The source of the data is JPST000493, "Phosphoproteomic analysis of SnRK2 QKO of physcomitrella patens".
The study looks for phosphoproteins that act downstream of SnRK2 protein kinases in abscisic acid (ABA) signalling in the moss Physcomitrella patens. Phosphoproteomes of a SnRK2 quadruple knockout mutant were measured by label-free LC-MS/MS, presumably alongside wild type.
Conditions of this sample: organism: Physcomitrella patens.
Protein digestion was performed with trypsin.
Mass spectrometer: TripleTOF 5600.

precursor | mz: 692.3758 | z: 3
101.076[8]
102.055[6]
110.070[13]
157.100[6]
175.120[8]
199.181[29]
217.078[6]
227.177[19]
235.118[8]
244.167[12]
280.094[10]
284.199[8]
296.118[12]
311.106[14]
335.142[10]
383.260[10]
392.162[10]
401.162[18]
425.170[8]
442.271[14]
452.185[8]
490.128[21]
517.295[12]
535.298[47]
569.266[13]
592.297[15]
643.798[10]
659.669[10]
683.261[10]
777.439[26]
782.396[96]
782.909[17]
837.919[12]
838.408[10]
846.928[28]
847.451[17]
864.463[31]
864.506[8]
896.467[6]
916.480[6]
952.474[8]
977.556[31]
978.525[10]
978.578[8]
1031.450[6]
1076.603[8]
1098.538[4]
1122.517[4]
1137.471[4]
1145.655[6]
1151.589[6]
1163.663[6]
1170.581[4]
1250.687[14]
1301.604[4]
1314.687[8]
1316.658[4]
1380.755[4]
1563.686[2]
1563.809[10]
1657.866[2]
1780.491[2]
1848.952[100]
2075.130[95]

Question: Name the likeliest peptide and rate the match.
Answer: IIGVEPSESSVLSGGKPGPHK, probability 99%

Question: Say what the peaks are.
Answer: 102.06 [immonium E], 110.07 [immonium H], 199.18 [a2], 227.18 [b2], 235.12 [internal PH], 284.20 [b3], 383.26 [b4], 535.30 [y5], 777.44 [y8], 782.40 [y16++], 837.92 [y17-H2O++], 838.41 [y17-NH3++], 846.93 [y17++], 847.45 [y9-NH3], 864.46 [y9], 896.47 [b19++], 916.48 [y19-NH3++], 977.56 [y10], 1076.60 [y11], 1145.66 [y12-H2O], 1163.66 [y12], 1250.69 [y13], 1563.81 [y16], 1848.95 [y19]

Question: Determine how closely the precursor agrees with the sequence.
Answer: Error in ppm: -0.1 (calculated m/z 692.3759).

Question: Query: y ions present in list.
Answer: y5, y8, y9, y10, y11, y12, y13, y16, y17 and y19.

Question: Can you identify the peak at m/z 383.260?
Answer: That peak, m/z 383.260, is b4: the first 4 residues (IIGV), charge 1+.

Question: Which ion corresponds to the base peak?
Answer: m/z 1848.952 is identified as y19, representing the last 19 residues (GVEPSESSVLSGGKPGPHK), charge 1+.